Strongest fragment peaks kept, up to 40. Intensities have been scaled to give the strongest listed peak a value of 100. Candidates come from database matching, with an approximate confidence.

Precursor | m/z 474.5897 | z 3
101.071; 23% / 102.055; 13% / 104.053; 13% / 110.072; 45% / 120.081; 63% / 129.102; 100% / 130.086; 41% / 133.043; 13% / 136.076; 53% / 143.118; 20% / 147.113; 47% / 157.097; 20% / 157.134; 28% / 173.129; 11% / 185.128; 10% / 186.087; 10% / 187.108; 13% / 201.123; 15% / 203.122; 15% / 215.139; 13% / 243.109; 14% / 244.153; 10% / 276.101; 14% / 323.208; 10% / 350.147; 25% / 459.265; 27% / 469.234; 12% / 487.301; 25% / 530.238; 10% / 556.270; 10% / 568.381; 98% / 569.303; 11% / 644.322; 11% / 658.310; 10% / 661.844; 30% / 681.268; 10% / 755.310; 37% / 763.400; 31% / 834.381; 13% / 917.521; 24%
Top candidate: VGQGYPHDPPKVK
Certainty: 0.99
Mass error: +0.7 ppm | Backbone bonds with an ion: 6 of 12 | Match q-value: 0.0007 | Source protein: NEDD8-conjugating enzyme Ubc12 (UBE2M, P61081) | Location: 82-94 | Precursor neutral mass: 1420.747 Da | Stretches of unproven order: G4-Y5, P6-D8, P9-V12
Annotation:
* 147.113 = y1
* 568.381 = y5
* 917.521 = y8
* 459.265 = y8++
* 569.303 = y10++
* 661.844 = y12++
* 157.097 = b2
* 130.086 = y1-NH3
* 129.102 = a2
* 186.087 = int(GQ)
* 243.109 = int(GQG)
* 323.208 = int(PPK)
* 350.147 = int(PHD)
* 101.071 = Q immonium
* 110.072 = H immonium
* 136.076 = Y immonium

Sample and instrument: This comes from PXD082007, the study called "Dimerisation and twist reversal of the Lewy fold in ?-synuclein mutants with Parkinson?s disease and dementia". The sample was prepared from Homo sapiens. The sample: material: brain; extract: sarkosyl-insoluble fraction; method: label-free LC-MS/MS, Q Exactive Plus. Protein cleavage by trypsin. Dissociation method: HCD.